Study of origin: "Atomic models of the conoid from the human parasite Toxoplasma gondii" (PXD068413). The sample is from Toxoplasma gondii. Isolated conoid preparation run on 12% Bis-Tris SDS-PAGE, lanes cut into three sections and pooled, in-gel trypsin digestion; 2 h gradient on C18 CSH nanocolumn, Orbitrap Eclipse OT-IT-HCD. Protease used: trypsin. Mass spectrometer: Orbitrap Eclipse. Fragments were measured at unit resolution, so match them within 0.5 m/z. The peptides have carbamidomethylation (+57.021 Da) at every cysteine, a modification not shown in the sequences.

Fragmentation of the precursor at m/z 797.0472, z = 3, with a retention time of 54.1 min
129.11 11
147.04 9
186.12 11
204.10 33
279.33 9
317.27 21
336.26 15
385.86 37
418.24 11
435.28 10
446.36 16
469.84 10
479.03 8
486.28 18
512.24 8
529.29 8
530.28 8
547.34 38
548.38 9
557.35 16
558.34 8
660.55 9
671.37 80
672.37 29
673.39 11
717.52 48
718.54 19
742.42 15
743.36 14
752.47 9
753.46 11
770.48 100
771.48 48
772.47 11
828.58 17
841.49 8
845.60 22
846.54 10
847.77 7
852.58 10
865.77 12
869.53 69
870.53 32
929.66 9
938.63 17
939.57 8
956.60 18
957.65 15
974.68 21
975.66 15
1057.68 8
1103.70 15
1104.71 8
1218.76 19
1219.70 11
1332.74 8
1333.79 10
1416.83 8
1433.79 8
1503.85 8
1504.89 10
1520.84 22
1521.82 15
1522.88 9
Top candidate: HGQYANVVSTNDEEQGLTELGK, 0.99
Theoretical neutral mass: 2388.1193 Da; Precursor mass error: +0.2 ppm; Matched intensity: 84%; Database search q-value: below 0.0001; Source protein: Serine/threonine-protein phosphatase PGAM5, mitochondrial (TGME49_222910, S8GJQ9); Position in protein: 297-318; Residues the ladder does not order: H1-Y4, G21-K22
Interpreted peaks: b7 at 770.48, b6 at 671.37, b8 at 869.53, y7 at 717.52, b7+i at 771.48, y5 at 547.34, b7(2+) at 385.86, y2 at 204.10, b8+i at 870.53, b6+i at 672.37, y14 at 1520.84, y8 at 845.60, y3 at 317.27, y9 at 974.68, y7+i at 718.54, y11 at 1218.76, b9 or y9-H2O at 956.60, b4 at 486.28, y8-NH3 or b15-NH3(2+) at 828.58, b9-H2O at 938.63, y4 at 446.36, b5 at 557.35, y9+i at 975.66, y14+i at 1521.82, y10 at 1103.70, b6(2+) at 336.26, a7 at 742.42, b16(2+) at 865.77, b7-NH3 at 753.46, y1-H2O at 129.11, y11+i at 1219.70, b8-NH3 at 852.58, b8(2+) at 435.28, y8+i at 846.54, b5(2+) at 279.33, y5+i at 548.38, y6 at 660.55, y10+i at 1104.71, y12 at 1332.74, y5-NH3 at 530.28, b9(2+) at 479.03, y13 at 1433.79, b10 at 1057.68, y13-NH3 at 1416.83, a8 at 841.49